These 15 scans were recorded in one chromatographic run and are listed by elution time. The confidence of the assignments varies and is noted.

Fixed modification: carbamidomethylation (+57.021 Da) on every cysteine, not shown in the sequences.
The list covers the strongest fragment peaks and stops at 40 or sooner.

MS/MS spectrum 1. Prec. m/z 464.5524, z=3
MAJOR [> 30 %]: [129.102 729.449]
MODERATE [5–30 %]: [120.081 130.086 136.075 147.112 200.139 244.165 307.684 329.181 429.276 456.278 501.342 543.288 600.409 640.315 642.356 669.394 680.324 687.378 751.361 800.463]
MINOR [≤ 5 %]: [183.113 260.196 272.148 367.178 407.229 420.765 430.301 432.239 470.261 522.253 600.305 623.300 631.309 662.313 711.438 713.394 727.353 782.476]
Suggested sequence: ANNEHVGNFYAR
ID confidence: 60%
Runners-up: M[Oxidation]KGWSWTNTHK, 5%; other, 35%
More than one peptide fits the precursor and some of the fragments.
Interpreted peaks for the first candidate: y6 = 727.353 | imm F = 120.081 | imm Y = 136.075
Likely interfering peptide: ITRGDVAGTDYPK (3+, m/z 464.91): y1 = 147.112 | y2 = 244.165 | y3 = 407.229 | y4 = 522.253 | b5 = 543.288 | y5 = 623.300 | b6 = 642.356 | y6 = 680.324 | b7 = 713.394 | y7 = 751.361

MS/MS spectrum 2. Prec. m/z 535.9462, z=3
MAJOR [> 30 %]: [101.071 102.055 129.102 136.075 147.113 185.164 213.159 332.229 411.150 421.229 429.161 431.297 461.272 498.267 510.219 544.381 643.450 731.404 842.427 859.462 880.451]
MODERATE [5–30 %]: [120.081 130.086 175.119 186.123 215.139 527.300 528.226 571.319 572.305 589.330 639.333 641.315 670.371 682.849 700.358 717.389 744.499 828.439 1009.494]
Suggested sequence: IVGNNVEYQQTAAAK
ID confidence: 99%
Theoretical neutral mass: 1604.8158 Da
Interpreted peaks: y1 = 147.113 | y5 = 461.272 | y6 = 589.330 | y7 = 717.389 | y8 = 880.451 | y9 = 1009.494 | b2 = 213.159 | b5 = 498.267 | y1-H2O = 129.102 | y1-NH3 = 130.086 | y6-H2O = 571.319 | y6-NH3 = 572.305 | y7-NH3 = 700.358 | a2 = 185.164 | imm Q = 101.071 | imm E = 102.055 | imm Y = 136.075

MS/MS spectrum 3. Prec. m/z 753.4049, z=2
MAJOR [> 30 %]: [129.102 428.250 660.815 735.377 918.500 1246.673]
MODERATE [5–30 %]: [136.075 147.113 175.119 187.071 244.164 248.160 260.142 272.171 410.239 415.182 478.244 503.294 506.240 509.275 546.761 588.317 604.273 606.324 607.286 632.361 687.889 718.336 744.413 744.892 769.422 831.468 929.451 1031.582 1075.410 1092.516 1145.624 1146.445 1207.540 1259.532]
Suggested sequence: MKTNLSSQITLNR
ID confidence: 99%
Theoretical neutral mass: 1504.8032 Da
Interpreted peaks: y1 = 175.119 | y4 = 503.294 | y7 = 831.468 | y8 = 918.500 | y9 = 1031.582 | y10 = 1145.624 | y11 = 1246.673 | y12++ = 687.889 | b2 = 260.142 | b5 = 588.317 | precursor-NH3++ = 744.892
Likely interfering peptide: ADIDYCHAEALTK (2+, m/z 753.84): y1 = 147.113 | b2 = 187.071 | y2 = 248.160 | b4 = 415.182 | y6 = 632.361 | y7 = 769.422 | y8 = 929.451 | b9 = 1075.410 | y9 = 1092.516 | b10 = 1146.445 | y10 = 1207.540 | b11 = 1259.532

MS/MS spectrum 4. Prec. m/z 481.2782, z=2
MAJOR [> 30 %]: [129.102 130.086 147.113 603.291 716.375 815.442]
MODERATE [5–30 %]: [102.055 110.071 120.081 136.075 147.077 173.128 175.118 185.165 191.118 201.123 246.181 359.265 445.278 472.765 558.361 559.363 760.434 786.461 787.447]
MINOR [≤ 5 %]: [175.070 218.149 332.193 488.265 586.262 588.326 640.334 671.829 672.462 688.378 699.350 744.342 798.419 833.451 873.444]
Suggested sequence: RTVMDLVK
ID confidence: 98%
Theoretical neutral mass: 960.5426 Da
Interpreted peaks: y1 = 147.113 | y2 = 246.181 | y3 = 359.265 | b4 = 488.265 | b5 = 603.291 | b6 = 716.375 | b7 = 815.442 | y1-H2O = 129.102 | y1-NH3 = 130.086 | b5-NH3 = 586.262 | b6-NH3 = 699.350 | b7-NH3 = 798.419 | a6 = 688.378 | a7 = 787.447 | precursor-NH3++ = 472.765 | int TV-CO = 173.128 | int TV = 201.123

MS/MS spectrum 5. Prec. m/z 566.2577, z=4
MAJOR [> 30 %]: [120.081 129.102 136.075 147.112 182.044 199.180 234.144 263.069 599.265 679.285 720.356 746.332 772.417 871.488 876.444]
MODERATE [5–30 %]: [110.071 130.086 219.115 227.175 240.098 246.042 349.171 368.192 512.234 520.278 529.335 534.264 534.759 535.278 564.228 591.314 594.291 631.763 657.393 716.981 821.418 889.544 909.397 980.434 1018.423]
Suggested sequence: IIGDNTDKHCQAYFSYDSK
ID confidence: 99%
Theoretical neutral mass: 2261.0059 Da
Interpreted peaks: y1 = 147.112 | y2 = 234.144 | y3 = 349.171 | y4 = 512.234 | y5 = 599.265 | y6 = 746.332 | y7 = 909.397 | y8 = 980.434 | y17++ = 1018.423 | y17+++ = 679.285 | y18+++ = 716.981 | b2 = 227.175 | y1-H2O = 129.102 | y1-NH3 = 130.086 | a2 = 199.180 | imm H = 110.071 | imm F = 120.081 | imm Y = 136.075

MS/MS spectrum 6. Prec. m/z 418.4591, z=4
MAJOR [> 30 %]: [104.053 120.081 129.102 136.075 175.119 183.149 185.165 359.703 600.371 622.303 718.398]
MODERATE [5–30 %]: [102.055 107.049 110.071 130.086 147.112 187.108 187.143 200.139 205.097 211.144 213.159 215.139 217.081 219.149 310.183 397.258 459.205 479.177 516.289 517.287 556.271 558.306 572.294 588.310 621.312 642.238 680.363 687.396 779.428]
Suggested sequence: TDFDYTPIPSHHIK
ID confidence: 99%
Theoretical neutral mass: 1669.8100 Da
Interpreted peaks: y1 = 147.112 | y3 = 397.258 | y6 = 718.398 | y6++ = 359.703 | y8+++ = 310.183 | b2 = 217.081 | b4 = 479.177 | b5 = 642.238 | y1-H2O = 129.102 | y1-NH3 = 130.086 | y4-NH3 = 517.287 | y10-NH3++ = 588.310 | int PI-CO = 183.149 | int PI = 211.144 | int PSHHI = 572.294 | imm H = 110.071 | imm F = 120.081 | imm Y = 136.075

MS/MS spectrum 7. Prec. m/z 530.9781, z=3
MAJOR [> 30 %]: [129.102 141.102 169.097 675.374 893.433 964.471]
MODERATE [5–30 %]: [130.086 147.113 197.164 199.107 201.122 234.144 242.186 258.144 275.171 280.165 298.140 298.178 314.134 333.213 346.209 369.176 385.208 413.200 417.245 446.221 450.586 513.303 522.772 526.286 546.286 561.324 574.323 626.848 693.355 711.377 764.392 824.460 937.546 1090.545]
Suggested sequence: KLPSEVLLHNEAIK
ID confidence: 99%
Theoretical neutral mass: 1589.9141 Da
Interpreted peaks: y1 = 147.113 | y5 = 574.323 | y6 = 711.377 | y7 = 824.460 | y8 = 937.546 | y11++ = 626.848 | y12++ = 675.374 | y12+++ = 450.586 | b2 = 242.186 | y1-H2O = 129.102 | y1-NH3 = 130.086 | int LPS-H2O = 280.165 | int LPS = 298.178 | int PSE = 314.134 | int PSEV = 413.200 | int PSEVL = 526.286

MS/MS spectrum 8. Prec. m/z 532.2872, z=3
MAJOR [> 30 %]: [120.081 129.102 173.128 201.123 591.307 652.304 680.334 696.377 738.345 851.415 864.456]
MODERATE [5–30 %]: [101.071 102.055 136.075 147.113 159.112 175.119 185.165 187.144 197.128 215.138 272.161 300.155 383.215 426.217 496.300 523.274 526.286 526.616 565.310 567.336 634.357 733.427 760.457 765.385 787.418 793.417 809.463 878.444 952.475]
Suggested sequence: QDDKLSVLEAIHAR
ID confidence: 90%
Theoretical neutral mass: 1593.8475 Da
Interpreted peaks: y1 = 175.119 | y3 = 383.215 | y4 = 496.300 | y5 = 567.336 | y6 = 696.377 | y7 = 809.463 | a1 = 101.071 | precursor-H2O+++ = 526.286 | precursor-NH3+++ = 526.616 | imm E = 102.055
Likely interfering peptide: TVALDYINR (2+, m/z 532.79): b2 = 201.123 | b3 = 272.161 | y4 = 565.310 | y5 = 680.334 | y6 = 793.417 | y7 = 864.456

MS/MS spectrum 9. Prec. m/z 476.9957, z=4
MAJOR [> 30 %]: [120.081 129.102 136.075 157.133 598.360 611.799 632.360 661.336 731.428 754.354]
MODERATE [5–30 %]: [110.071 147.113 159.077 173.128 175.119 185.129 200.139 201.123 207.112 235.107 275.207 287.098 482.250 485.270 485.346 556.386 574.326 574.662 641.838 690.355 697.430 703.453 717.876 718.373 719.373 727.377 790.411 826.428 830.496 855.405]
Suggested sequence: AIGDNLVCVHVNHGLMR
ID confidence: 99%
Theoretical neutral mass: 1903.9509 Da
Interpreted peaks: y1 = 175.119 | y7 = 826.428 | y8++ = 482.250 | y10++ = 611.799 | y11++ = 661.336 | y12++ = 717.876 | b2 = 185.129 | a2 = 157.133 | int GDN = 287.098 | imm H = 110.071 | y12++ isotope = 718.373
Likely interfering peptide: DKLAGIVVDELKK (3+, m/z 476.62): y1 = 147.113 | y2 = 275.207 | b5 = 485.270 | y5 = 632.360 | y6 = 731.428 | y7 = 830.496

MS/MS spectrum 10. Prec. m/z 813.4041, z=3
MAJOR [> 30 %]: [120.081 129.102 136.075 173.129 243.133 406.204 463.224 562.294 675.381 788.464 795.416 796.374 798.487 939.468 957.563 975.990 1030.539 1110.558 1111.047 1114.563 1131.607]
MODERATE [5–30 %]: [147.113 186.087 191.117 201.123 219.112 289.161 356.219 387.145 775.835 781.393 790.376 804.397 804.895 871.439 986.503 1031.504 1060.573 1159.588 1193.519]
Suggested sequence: KAM[Oxidation]SDAGLSNSDIDEVILVGGSSR selected as M+1
ID confidence: 90%
Theoretical neutral mass: 2436.1802 Da
Interpreted peaks: y4 = 406.204 | y5 = 463.224 | y6 = 562.294 | y7 = 675.381 | y8 = 788.464 | y11 = 1131.607 | b8 = 790.376 | b12 = 1193.519 | b15++ = 775.835 | y11-NH3 = 1114.563

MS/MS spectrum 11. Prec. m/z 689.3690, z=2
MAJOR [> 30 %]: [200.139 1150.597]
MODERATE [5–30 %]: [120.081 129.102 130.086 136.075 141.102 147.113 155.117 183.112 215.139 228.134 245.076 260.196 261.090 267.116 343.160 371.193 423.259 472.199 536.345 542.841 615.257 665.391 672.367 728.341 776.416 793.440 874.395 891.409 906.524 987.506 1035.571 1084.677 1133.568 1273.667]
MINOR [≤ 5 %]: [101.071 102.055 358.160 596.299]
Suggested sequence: NIDEIQEIYLK
ID confidence: 99%
Theoretical neutral mass: 1376.7187 Da
Interpreted peaks: y1 = 147.113 | y2 = 260.196 | y3 = 423.259 | y4 = 536.345 | y5 = 665.391 | y6 = 793.440 | y7 = 906.524 | y8 = 1035.571 | y9 = 1150.597 | b2 = 228.134 | b3 = 343.160 | b4 = 472.199 | y1-H2O = 129.102 | y1-NH3 = 130.086 | y6-NH3 = 776.416 | y9-NH3 = 1133.568 | a2 = 200.139 | int DE = 245.076 | int IDE = 358.160 | int EIQ = 371.193 | imm Q = 101.071 | imm E = 102.055 | imm Y = 136.075

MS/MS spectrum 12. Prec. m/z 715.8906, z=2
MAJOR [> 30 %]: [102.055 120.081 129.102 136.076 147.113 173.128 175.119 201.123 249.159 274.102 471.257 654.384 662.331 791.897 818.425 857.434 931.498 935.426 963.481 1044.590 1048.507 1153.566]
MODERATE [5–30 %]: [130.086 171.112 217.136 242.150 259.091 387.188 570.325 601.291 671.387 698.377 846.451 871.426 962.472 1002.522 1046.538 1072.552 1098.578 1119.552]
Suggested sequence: TDGIIIGVDEVTAK
ID confidence: 90%
Theoretical neutral mass: 1429.7664 Da
Interpreted peaks: y1 = 147.113 | y6 = 662.331 | y8 = 818.425 | y9 = 931.498 | y10 = 1044.590 | b3 = 274.102 | b4 = 387.188 | y1-H2O = 129.102 | y1-NH3 = 130.086 | y2-NH3 = 201.123 | imm E = 102.055

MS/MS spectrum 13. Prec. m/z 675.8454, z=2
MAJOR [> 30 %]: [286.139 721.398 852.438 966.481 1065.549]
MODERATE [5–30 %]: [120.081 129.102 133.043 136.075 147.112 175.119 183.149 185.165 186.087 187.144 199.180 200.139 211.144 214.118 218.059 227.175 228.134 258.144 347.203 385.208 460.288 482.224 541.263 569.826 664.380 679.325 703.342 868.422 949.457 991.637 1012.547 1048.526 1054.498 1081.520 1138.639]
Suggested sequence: DGIVNMGGFIATR
ID confidence: 99%
Theoretical neutral mass: 1349.6762 Da
Interpreted peaks: y1 = 175.119 | y3 = 347.203 | y4 = 460.288 | y6 = 664.380 | y7 = 721.398 | y8 = 852.438 | y9 = 966.481 | y10 = 1065.549 | b3 = 286.139 | b4 = 385.208 | y9-NH3 = 949.457 | y10-NH3 = 1048.526 | b5-NH3 = 482.224 | a3 = 258.144 | int VN = 214.118 | imm F = 120.081

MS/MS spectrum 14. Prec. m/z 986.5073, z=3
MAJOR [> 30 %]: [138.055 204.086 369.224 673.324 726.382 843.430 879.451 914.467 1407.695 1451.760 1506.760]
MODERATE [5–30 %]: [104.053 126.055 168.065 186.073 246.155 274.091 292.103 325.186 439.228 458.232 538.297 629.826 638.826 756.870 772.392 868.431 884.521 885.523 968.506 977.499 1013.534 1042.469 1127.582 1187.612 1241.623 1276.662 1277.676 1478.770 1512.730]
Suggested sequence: LLDGIRVDSYGSMVPINNVAAVNTPDAR
ID confidence: 90%
Theoretical neutral mass: 2956.5077 Da
Interpreted peaks: y2 = 246.155 | y4 = 458.232 | y6 = 673.324 | y7 = 772.392 | y8 = 843.430 | y9 = 914.467 | y10 = 1013.534 | y11 = 1127.582 | y12 = 1241.623 | y14 = 1451.760 | y14++ = 726.382 | b12 = 1276.662 | b12++ = 638.826 | b13 = 1407.695 | b14 = 1506.760 | b12-H2O++ = 629.826 | a14 = 1478.770 | int PIN = 325.186 | int PINN = 439.228 | int PINNV = 538.297 | imm M = 104.053 | b12 isotope = 1277.676

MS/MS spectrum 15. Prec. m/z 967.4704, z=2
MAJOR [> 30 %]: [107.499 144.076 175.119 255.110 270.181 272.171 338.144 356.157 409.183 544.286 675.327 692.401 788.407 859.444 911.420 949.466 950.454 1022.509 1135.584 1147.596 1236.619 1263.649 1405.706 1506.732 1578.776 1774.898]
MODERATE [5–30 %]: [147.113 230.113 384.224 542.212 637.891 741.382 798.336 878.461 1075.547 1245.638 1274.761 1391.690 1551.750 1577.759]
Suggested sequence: ETANLCAVM[Oxidation]ASELGLNPK
ID confidence: 60%
Runners-up: other, 40%
Interpreted peaks: y1 = 147.113 | y10 = 1075.547 | y12 = 1245.638 | y13 = 1405.706

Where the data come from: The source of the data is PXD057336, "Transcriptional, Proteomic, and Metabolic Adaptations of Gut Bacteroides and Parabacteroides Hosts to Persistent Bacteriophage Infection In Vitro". The study asks how gut Bacteroides and Parabacteroides hosts adapt to persistent phage infection (crAss-like and other phages), allowing phage and host to coexist. Four phage-host pairs were serially co-cultured with phage, or without phage as controls, for 5 days in FAB medium, with 4 biological replicates each. Cell pellets and culture supernatants were collected at mid-log phase on day 5 for proteomics. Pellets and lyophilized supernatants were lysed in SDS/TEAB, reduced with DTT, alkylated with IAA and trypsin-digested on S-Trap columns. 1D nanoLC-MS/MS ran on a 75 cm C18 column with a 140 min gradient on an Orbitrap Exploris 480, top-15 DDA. Cleaved with trypsin. Recorded with HCD fragmentation (instrument: Orbitrap Exploris 480).